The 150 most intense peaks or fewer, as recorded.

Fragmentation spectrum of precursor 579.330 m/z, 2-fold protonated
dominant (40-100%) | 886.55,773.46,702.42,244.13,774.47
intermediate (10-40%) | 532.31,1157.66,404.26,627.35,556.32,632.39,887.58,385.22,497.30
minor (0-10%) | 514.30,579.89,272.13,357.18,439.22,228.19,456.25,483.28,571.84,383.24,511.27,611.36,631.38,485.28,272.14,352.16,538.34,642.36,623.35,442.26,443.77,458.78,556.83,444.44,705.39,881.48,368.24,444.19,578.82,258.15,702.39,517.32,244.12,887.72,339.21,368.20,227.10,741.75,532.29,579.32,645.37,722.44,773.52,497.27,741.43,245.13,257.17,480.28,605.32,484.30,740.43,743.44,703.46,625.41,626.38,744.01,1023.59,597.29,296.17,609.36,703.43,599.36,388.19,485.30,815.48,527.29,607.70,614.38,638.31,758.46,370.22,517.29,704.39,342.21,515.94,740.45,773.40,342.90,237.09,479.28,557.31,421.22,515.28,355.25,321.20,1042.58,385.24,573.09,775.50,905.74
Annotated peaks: 404.26 is y3+; 532.31 is y4+; 631.38 is y5+; 702.42 is y6+; 773.46 is y7+; 886.55 is y8+; 443.77 is y8++; 272.13 is b2+; 385.22 is b3+; 456.25 is b4+; 527.29 is b5+; 258.15 is y2-H2O+; 514.30 is y4-H2O+; 515.28 is y4-NH3+; 484.30 is y9-H2O++; 497.27 is b9-H2O++; 244.13 is a2+; 1157.66 is prec+; 703.43 is y6+ isotope; 774.47 is y7+ isotope
Peptide matches:
#1 (cam)-DVIAAVQKEK (confidence 35%)
#2 D(cam)VIAAVQKEK (confidence 35%)
#3 something unlisted (confidence 30%)
The doubt is over which residue is modified.
Measured neutral mass: 1156.645 Da

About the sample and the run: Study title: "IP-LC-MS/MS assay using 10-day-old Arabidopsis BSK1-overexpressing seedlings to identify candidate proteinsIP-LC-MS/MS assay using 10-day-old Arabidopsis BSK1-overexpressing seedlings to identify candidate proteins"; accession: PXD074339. Sample species: Arabidopsis thaliana. The digest was prepared with trypsin. Note that the data were acquired on timsTOF Pro with CID fragmentation.